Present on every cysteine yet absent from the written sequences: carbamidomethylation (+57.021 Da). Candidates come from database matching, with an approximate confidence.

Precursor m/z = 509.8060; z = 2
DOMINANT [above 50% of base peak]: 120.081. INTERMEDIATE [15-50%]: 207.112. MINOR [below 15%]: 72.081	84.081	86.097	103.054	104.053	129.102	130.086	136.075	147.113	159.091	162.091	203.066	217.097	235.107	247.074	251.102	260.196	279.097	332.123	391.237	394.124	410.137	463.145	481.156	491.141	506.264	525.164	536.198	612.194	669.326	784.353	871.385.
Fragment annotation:
147.113  y1 +K
129.102  y1-18
130.086  y1-17
72.081  immonium V
84.081  immonium K-17
86.097  immonium L/I
120.081  immonium F
Call: VAFDLGLRK
Match confidence: possible, 60%
Likely also present: FSDYDMLK/2 at m/z 509.73, with b2 235.107, y2 260.196, y3 391.237, y4 506.264, y5 669.326, y6 784.353, y7 871.385

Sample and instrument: Sampled organism(s): Segatella baroniae B14. Sample details: strain: B14; material: cells; medium: M2-B. The protease here was trypsin. Instrument used: Q Exactive HF. Fragmentation used: HCD.